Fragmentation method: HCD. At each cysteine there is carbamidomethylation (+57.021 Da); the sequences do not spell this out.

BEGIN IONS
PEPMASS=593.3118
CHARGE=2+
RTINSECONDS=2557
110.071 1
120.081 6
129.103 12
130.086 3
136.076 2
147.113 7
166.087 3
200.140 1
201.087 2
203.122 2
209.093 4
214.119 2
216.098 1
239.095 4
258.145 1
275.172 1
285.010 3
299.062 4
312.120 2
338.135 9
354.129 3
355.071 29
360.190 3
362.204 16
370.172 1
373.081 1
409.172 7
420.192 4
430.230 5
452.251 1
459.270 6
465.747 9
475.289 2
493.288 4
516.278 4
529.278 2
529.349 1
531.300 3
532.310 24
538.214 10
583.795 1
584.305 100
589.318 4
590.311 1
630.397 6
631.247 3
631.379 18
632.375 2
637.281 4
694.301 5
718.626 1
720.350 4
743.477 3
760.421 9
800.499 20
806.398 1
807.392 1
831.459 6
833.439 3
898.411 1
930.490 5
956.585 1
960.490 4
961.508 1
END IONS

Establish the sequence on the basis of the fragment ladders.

The precursor at m/z 593.3118, charge 2+, has a neutral mass of 1184.609 Da.

y fragments, read from the C-terminus, starting with one water and one proton (19.018):
y1 147.113: +128.095 = K
y2 275.172: +128.059 = Q
y3 362.204: +87.032 = S
y4 475.289: +113.085 = L/I
y5 532.310: +57.021 = G
y6 631.379: +99.069 = V
y7 760.421: +129.042 = E
y8 831.459: +71.038 = A
MH+ minus the last y ion: 354.16 = residues left unassigned

Putting the steps together: <354.16>AEVGLSQK. This is not a full sequence. L is written for L/I.

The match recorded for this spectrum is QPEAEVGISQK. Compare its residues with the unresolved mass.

354.16 Da is QPE, whose residues add up to 354.154.
Whole peptide: calculated 1184.604 Da, measured 1184.609.

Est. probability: 99%
Marked peaks: 129.103 (y1-H2O), 130.086 (y1-NH3), 147.113 (y1), 201.087 (internal-EA), 209.093 (b2-NH3), 216.098 (internal-SQ), 258.145 (y2-NH3), 275.172 (y2), 338.135 (b3-NH3), 362.204 (y3), 409.172 (b4-NH3), 475.289 (y4), 529.278 (y10 2+), 532.310 (y5), 538.214 (b5-NH3), 584.305 (p-H2O 2+), 631.379 (y6), 637.281 (b6-NH3), 694.301 (b7-NH3), 760.421 (y7), 806.398 (b8-H2O), 807.392 (b8-NH3), 831.459 (y8)